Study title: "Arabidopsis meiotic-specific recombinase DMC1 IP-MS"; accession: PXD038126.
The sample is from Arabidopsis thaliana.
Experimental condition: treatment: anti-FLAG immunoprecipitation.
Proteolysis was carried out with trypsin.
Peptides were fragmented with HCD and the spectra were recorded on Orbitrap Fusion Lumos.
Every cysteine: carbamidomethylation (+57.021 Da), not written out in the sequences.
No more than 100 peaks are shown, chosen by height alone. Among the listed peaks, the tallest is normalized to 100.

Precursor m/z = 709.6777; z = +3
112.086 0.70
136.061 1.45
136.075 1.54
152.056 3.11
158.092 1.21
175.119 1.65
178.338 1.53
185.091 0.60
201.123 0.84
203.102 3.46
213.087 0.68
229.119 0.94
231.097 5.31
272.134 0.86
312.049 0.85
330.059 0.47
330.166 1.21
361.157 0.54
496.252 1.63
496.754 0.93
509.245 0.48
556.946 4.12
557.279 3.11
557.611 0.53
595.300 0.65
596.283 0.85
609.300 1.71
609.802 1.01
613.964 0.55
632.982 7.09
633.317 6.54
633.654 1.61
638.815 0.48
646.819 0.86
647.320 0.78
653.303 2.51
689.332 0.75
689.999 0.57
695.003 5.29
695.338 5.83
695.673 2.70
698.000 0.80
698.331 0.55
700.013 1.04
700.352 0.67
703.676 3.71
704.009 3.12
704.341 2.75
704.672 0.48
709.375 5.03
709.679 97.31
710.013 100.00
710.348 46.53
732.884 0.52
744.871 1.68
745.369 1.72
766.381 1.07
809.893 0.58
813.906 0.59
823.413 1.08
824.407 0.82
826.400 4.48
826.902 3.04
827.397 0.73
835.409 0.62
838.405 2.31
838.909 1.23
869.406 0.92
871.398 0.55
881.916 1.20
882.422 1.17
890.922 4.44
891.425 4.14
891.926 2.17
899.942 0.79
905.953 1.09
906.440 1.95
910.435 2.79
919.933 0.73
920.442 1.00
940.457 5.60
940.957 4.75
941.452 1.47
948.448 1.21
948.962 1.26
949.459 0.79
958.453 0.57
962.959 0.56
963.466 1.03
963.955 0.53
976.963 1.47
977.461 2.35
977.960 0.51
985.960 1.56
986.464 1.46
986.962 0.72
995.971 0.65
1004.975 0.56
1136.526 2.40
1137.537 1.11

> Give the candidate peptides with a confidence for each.
TEVEYGRRPESGLGSGYGGR [0.99]

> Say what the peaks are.
parent^3 13C 710.013
parent^3 709.679
parent^3 13C2 710.348
y18^3 632.982
y18^3 13C 633.317
y18-NH3^2 940.457
b2 231.097
y18-NH3^2 13C 940.957
y16-NH3^2 826.400
y17-NH3^2 890.922
y17-NH3^2 13C 891.425
parent-H2O^3 703.676
a2 203.102
parent-H2O^3 13C 704.009
y16-NH3^2 13C 826.902
y10 910.435
parent-H2O^3 13C2 704.341
y7 653.303
y12 1136.526
b19^2 13C 977.461
b16^2 838.405
y17-NH3^2 13C2 891.926
y15-NH3^2 13C 745.369
b10^2 609.300
y15-NH3^2 744.871
y1 175.119
b8^2 496.252
y18^3 13C2 633.654
Y immonium 136.075
y18-NH3^2 13C2 941.452
b19^2 976.963
y18^2 948.962
b16^2 13C 838.909
b3 330.166
y1-NH3 158.092
b18^2 948.448
y12 13C 1137.537
y9 823.413
y8 766.381
b10^2 13C 609.802
b17^2 13C 920.442
EV internal 229.119
b8^2 13C 496.754
y3-NH3 272.134
y13^2 646.819
y6 596.283
EV-CO internal 201.123
y18^2 13C 949.459
y13^2 13C 647.320
y16-NH3^2 13C2 827.397
b17^2 919.933
R-NH3 immonium 112.086
b2-H2O 213.087
b15^2 809.893
y19-NH3^2 1004.975
b19^2 13C2 977.960
parent-H2O^3 13C3 704.672
y5 509.245